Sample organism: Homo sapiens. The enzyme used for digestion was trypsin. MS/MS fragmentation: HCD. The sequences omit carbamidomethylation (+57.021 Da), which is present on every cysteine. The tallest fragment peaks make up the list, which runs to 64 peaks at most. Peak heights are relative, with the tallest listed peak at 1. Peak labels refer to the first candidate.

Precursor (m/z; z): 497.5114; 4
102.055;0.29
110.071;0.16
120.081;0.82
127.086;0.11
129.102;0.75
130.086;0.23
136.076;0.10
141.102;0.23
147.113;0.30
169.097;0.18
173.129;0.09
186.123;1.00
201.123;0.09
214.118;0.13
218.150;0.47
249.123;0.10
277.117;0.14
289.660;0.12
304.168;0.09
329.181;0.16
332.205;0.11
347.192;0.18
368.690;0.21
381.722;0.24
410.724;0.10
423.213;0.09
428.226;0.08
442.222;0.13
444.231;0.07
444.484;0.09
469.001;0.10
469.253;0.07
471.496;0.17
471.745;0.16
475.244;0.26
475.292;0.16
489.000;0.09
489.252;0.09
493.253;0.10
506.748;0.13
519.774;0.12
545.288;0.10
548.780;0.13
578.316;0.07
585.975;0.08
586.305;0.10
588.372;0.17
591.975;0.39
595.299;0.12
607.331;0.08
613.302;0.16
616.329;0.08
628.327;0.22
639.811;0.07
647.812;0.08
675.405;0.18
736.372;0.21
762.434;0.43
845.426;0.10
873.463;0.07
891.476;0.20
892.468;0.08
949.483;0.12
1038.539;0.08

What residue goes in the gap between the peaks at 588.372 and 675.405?
The spacing comes out at 87.033. That corresponds to serine (S), residue mass 87.032.

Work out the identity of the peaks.
147.113: y(1) +K
218.150: y(2) +A
347.192: y(3) +E
588.372: y(5) +LK
675.405: y(6) +S
762.434: y(7) +S
381.722: y(7)^2
891.476: y(8) +E
1038.539: y(9) +F
519.774: y(9)^2
591.975: y(15)^3
444.231: y(15)^4
469.001: y(16)^4 +V
214.118: b(2) +NV
578.316: b(5) +HRA
289.660: b(5)^2
410.724: b(7)^2 +IE
949.483: b(8) +E
475.244: b(8)^2
548.780: b(9)^2 +F
613.302: b(10)^2 +E
129.102: y(1)-H2O
130.086: y(1)-NH3
201.123: y(2)-NH3
329.181: y(3)-H2O
873.463: y(8)-H2O
639.811: y(11)-H2O^2
647.812: b(11)-H2O^2
186.123: a(2)
493.253: precursor-NH3^4
249.123: int. EF-CO
277.117: int. EF
102.055: immonium E
110.071: immonium H
120.081: immonium F
444.484: y(15)^4 iso1
469.253: y(16)^4 iso1

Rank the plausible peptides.
NVHRAIEEFESSLKEAK (0.99)